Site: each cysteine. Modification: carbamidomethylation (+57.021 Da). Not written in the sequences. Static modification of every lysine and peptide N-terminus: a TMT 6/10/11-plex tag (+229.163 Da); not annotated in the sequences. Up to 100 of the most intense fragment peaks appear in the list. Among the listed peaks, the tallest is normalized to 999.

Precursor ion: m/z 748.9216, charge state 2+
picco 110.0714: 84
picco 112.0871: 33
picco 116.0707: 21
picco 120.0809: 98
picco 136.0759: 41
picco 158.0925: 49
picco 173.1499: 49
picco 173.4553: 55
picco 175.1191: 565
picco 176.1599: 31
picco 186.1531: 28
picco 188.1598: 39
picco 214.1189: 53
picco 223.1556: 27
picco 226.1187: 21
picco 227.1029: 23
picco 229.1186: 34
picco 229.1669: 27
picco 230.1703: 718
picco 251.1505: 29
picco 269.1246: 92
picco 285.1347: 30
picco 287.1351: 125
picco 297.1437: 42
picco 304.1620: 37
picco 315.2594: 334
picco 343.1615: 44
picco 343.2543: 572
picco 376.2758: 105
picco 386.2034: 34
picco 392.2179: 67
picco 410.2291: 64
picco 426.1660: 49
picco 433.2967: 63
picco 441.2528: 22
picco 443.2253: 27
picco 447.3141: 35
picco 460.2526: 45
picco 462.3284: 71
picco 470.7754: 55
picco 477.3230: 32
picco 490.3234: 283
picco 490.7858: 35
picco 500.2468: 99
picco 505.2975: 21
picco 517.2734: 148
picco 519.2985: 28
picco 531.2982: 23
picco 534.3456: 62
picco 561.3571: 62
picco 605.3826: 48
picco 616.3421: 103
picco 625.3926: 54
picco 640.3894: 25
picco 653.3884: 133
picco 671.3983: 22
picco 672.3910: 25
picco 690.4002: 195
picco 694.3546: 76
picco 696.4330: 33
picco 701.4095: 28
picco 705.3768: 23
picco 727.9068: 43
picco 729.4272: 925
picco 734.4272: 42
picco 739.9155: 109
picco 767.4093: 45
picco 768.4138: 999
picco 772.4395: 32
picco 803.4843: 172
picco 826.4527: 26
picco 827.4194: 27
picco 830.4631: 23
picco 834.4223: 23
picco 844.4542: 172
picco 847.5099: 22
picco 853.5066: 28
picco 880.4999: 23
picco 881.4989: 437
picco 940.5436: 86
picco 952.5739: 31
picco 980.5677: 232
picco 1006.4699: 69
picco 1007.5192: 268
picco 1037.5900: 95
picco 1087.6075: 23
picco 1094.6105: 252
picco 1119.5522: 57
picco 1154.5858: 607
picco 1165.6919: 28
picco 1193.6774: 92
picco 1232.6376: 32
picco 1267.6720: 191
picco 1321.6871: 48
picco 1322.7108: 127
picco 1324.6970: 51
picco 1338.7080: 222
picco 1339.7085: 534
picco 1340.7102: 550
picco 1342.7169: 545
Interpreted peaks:
immonium R-NH3 112.0871
immonium F 120.0809
immonium Y 136.0759
y1-NH3 158.0925
y1 175.1191
int. VGG 214.1189
int. DL 229.1186
intact tag 230.1703
y2-NH3 287.1351
y2 304.1620
a1 315.2594
int. GGVE 343.1615
b1 343.2543
y3-NH3 386.2034
int. FYD 426.1660
y4-NH3 443.2253
y4 460.2526
a2 462.3284
b2 490.3234
y5-NH3 500.2468
y5 517.2734
y6 616.3421
a3 625.3926
b3 653.3884
y7 729.4272
prec-H2O++ 739.9155
b4 768.4138
y8-NH3 827.4194
y8 844.4542
a5 853.5066
b5 881.4989
a6 952.5739
b6 980.5677
y9 1007.5192
b7 1037.5900
b8 1094.6105
y10 1154.5858
b9 1193.6774
b10 1322.7108
Putative peptide: LFYDLVGGVER
Estimated confidence: 99%
Runners-up: nothing close
Calculated monoisotopic mass: 1495.8238 Da; Precursor mass error: +3.3 ppm; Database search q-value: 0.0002; Protein: Calaxin (CLXN, Q9HAE3); Protein's organism: Homo sapiens

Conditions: Biological source: Homo sapiens. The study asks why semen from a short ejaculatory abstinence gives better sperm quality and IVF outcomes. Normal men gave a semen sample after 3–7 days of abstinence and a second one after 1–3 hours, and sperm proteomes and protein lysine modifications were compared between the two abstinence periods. Sample conditions: material: sperm from semen; clinical group: normal. For digestion, trypsin was used. Spectra from Orbitrap Fusion, fragmentation method HCD.